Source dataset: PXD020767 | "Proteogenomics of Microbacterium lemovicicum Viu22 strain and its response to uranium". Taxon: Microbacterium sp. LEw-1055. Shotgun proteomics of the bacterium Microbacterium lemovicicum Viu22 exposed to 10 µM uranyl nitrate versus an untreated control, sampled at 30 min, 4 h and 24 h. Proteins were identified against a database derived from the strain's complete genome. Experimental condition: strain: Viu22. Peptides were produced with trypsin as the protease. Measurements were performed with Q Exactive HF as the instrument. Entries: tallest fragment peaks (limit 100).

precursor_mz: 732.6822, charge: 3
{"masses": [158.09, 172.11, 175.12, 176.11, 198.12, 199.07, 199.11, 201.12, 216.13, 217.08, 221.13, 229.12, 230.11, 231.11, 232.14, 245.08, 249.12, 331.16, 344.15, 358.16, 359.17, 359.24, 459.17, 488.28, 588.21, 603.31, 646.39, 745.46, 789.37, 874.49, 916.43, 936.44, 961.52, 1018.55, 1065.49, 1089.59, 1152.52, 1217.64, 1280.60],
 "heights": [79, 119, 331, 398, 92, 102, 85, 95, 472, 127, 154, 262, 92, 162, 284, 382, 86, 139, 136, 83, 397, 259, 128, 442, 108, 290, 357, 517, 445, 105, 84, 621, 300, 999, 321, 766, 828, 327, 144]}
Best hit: SKDDLDELKSEFGEDELAR, 99%
Molecular formula: C92H146N24O38 | Precursor error: +0.8 ppm | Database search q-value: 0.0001 | Observed mass: 2195.025 Da | Residues the ladder does not order: S1-K2, D4-L8, G13-E14, L17-A18
Interpreted peaks: 158.09: y1-17; 175.12: y1; 198.12: b2-18; 199.07: int. SE-18; 199.11: b2-17; 201.12: int. DL-28; 216.13: b2; 217.08: int. SE; 229.12: int. DL; 245.08: int. DE; 331.16: b3; 344.15: int. DDL; 358.16: y6-17^2+; 359.24: y3; 459.17: int. DDLD; 488.28: y4; 603.31: y5; 789.37: y7; 916.43: b8; 936.44: y8; 1065.49: y9; 1152.52: y10; 1280.60: y11
Likely interfering peptide: FTQAGSEVSTLLGR (2+), giving 232.14: y2; 249.12: b2; 646.39: y6; 745.46: y7; 874.49: y8; 1018.55: y10; 1089.59: y11; 1217.64: y12